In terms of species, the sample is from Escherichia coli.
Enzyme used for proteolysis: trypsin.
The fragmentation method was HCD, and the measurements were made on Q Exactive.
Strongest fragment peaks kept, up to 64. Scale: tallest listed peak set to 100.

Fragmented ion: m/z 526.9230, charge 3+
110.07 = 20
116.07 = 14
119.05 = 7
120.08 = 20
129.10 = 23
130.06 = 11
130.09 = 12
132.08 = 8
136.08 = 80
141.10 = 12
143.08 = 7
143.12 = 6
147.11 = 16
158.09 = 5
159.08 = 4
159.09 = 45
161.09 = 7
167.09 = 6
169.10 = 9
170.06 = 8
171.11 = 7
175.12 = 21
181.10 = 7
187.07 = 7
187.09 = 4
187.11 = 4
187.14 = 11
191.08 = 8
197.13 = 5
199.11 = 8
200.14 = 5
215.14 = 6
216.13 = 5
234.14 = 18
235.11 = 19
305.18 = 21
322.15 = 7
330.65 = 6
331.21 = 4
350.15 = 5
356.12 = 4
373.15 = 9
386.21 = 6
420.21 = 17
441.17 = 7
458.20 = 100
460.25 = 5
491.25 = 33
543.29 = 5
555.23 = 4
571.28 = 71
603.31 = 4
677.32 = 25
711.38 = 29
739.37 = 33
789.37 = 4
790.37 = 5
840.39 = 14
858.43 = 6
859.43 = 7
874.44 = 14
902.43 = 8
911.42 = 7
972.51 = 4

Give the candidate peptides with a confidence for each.
REGDLPAYWADASK
Estimated probability: 0.99

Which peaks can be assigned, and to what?
129.10 (y1-H2O+) | 130.09 (y1-NH3+) | 136.08 (imm(Y)) | 141.10 (int PA-CO) | 147.11 (y1+) | 159.08 (int AS) | 159.09 (imm(W)) | 169.10 (int PA) | 187.07 (int EG) | 216.13 (y2-H2O+) | 234.14 (y2+) | 235.11 (int AY) | 305.18 (y3+) | 322.15 (int YW-CO) | 330.65 (y6-NH3++) | 350.15 (int YW) | 373.15 (int WAD) | 420.21 (y4+) | 441.17 (b4-NH3+) | 458.20 (b4+) | 491.25 (y5+) | 543.29 (a5+) | 571.28 (b5+) | 677.32 (y6+) | 711.38 (a7+) | 739.37 (b7+) | 840.39 (y7+) | 874.44 (a8+) | 902.43 (b8+) | 911.42 (y8+)

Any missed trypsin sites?
It contains 1, located after R1.

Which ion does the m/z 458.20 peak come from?
m/z 458.20 corresponds to b4+, i.e. the first 4 residues (REGD), charge 1+.

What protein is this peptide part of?
UDP-glucose 4-epimerase (galE, P09147), residues 292 to 305.